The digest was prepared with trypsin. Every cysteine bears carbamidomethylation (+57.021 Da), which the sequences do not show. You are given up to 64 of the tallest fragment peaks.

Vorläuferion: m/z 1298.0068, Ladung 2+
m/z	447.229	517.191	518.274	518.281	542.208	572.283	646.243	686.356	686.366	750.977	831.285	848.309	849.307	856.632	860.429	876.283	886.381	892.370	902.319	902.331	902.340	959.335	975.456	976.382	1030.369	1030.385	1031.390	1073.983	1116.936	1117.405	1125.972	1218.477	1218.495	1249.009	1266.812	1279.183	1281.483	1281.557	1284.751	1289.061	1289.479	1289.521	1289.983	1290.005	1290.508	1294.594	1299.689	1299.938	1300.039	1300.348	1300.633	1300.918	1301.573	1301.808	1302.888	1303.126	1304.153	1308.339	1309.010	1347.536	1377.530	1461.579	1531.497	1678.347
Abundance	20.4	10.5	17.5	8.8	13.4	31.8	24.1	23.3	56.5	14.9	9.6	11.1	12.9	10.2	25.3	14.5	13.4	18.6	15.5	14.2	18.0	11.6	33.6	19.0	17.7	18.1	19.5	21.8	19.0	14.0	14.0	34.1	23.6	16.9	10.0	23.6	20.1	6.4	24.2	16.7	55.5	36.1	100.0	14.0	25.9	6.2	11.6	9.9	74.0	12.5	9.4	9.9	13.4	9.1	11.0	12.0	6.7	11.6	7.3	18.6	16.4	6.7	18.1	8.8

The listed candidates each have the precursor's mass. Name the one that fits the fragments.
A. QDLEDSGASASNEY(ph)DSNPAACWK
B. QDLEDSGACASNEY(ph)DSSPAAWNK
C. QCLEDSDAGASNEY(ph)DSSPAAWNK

Option C. Ion matches (b and y): 0 for A, 10 for B and 12 for C.

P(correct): 98%
Peak annotations: {"y3": 447.23, "y4": 518.27, "y5-NH3": 572.28, "b5": 646.24, "y6": 686.37, "b7-NH3": 831.29, "b7": 848.31, "y8": 860.43, "b8-NH3": 902.32, "b9-NH3": 959.34, "y9": 975.46, "b9": 976.38, "b10-NH3": 1030.39, "b10-NH3 13C": 1031.39, "b11-NH3": 1117.41, "y10": 1218.48, "precursor-H3PO4(2+)": 1249.01, "precursor-NH3(2+)": 1289.48, "precursor-NH3(2+) 13C": 1289.98, "y11": 1347.54, "b13": 1377.53, "y12": 1461.58}